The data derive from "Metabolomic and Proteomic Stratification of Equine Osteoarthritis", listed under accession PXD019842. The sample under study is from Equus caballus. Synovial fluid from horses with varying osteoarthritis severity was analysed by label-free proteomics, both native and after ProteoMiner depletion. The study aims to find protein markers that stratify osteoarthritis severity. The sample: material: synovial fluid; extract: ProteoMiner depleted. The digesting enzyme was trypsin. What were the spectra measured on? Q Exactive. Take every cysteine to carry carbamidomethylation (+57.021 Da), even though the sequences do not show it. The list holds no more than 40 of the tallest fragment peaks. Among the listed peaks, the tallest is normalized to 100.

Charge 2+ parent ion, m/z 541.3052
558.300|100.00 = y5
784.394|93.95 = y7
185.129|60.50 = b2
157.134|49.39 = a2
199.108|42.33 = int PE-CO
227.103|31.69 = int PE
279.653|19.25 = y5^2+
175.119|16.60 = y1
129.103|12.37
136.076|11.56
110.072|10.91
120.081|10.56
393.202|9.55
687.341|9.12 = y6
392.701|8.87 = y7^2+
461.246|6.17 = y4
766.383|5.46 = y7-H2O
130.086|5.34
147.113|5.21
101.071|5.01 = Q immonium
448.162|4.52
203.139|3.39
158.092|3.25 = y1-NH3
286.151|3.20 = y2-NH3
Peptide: ALIPEPSAQR [0.99]
Elemental formula: C47H80N14O15
Intensity explained: 86%
Backbone bonds with an ion: 6 of 9
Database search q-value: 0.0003
Taxon: Equus caballus
Measured neutral mass: 1080.596 Da
Specificity: one end was not made by the enzyme